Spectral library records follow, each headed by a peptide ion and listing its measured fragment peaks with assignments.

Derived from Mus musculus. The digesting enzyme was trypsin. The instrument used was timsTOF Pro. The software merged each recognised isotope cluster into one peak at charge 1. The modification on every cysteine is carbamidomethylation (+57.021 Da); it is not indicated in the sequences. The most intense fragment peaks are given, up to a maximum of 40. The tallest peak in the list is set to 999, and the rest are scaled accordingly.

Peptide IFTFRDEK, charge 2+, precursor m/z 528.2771
[
231.114 [112]
233.167 [155] [a2]
315.130 [114]
318.172 [85]
330.178 [147]
418.204 [108]
435.685 [107]
449.276 [92]
471.732 [278] [y7++]
472.217 [144]
520.281 [96]
520.769 [111]
539.340 [109]
547.275 [266] [y4]
588.332 [114]
604.272 [84]
649.299 [195]
667.308 [439]
667.352 [106]
694.346 [333] [y5]
711.391 [233]
734.345 [109]
735.371 [83]
759.379 [86]
777.391 [104] [y6-H2O]
778.358 [90] [y6-NH3]
780.410 [195] [b6]
781.399 [167]
795.390 [999] [y6]
796.407 [871]
807.351 [84]
814.378 [112]
815.378 [143]
883.439 [103]
909.443 [79] [b7]
910.470 [78]
926.434 [136]
942.472 [910] [y7]
952.482 [94]
1056.544 [308]
]
Estimated confidence: confident

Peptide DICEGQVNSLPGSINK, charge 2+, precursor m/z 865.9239
[
261.155 [22] [y2]
290.078 [25] [internal CE]
361.152 [21] [a3]
374.238 [34] [y3]
389.146 [64] [b3]
427.180 [31]
475.160 [66] [internal CEGQ]
518.190 [48] [b4]
518.291 [30] [y5]
575.210 [51] [b5]
592.238 [78]
597.331 [21] [y6-H2O]
598.322 [54] [y6-NH3]
615.344 [999] [y6]
685.256 [36] [b6-H2O]
703.269 [137] [b6]
728.425 [85] [y7]
742.864 [30] [y14-H2O++]
802.339 [145] [b7]
815.462 [170] [y8]
857.396 [25] [p-NH3++]
871.363 [22]
888.388 [21] [a8]
912.478 [30] [y9-NH3]
916.387 [53] [b8]
929.505 [323] [y9]
986.407 [23]
1003.421 [66] [b9]
1028.572 [166] [y10]
1098.486 [26] [b10-H2O]
1099.476 [42] [b10-NH3]
1116.503 [25] [b10]
1139.619 [23] [y11-NH3]
1156.630 [54] [y11]
1213.658 [146] [y12]
1342.705 [39] [y13]
1485.700 [54] [y14-NH3]
1502.725 [221] [y14]
1730.842 [553] [p]
1738.765 [28]
]
Estimated confidence: confident

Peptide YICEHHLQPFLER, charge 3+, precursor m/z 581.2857
[
297.157 [70]
328.143 [73]
331.189 [134] [y5++]
394.658 [72]
415.229 [67]
415.629 [105]
427.142 [137] [internal CEH]
457.192 [68]
498.039 [80]
525.732 [84]
555.630 [87]
564.318 [108] [y4]
588.823 [234] [y9++]
608.165 [122]
649.287 [73]
650.285 [73]
661.365 [666] [y5]
724.867 [90]
725.857 [69]
749.378 [95]
760.382 [73]
789.427 [348] [y6]
805.352 [259]
848.442 [110]
867.461 [73]
888.380 [136]
902.510 [497] [y7]
918.420 [81]
956.487 [67]
976.487 [169]
1012.538 [107]
1039.578 [263] [y8]
1042.578 [74]
1047.398 [69]
1052.467 [79]
1081.500 [120] [b8]
1287.674 [160] [y10-H2O]
1373.731 [121]
1465.694 [999] [y11]
1578.795 [552] [y12]
]
Estimated confidence: confident

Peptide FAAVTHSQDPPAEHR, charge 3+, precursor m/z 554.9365
[
212.140 [44]
238.118 [47]
239.111 [47] [internal TH]
312.174 [96] [y2]
355.165 [75]
373.189 [46]
427.188 [58]
467.714 [47]
468.182 [56] [internal HSQD]
512.255 [184] [y4]
535.271 [52]
537.177 [47]
539.212 [61]
539.605 [48]
546.253 [44]
567.278 [50] [b11-H2O++]
569.234 [110]
587.271 [119] [y10++]
591.282 [56]
609.314 [186] [y5]
628.322 [56]
637.789 [177] [y11++]
656.300 [58]
668.303 [82]
671.328 [53]
706.357 [999] [y6]
717.714 [49]
722.867 [56]
735.853 [55] [b14-H2O++]
739.334 [177]
810.383 [68]
821.417 [48]
835.383 [46]
870.412 [86]
871.411 [113]
919.470 [48]
1036.483 [199] [y9]
1108.517 [230]
1173.530 [48] [y10]
1515.724 [145] [y14]
]
Estimated confidence: confident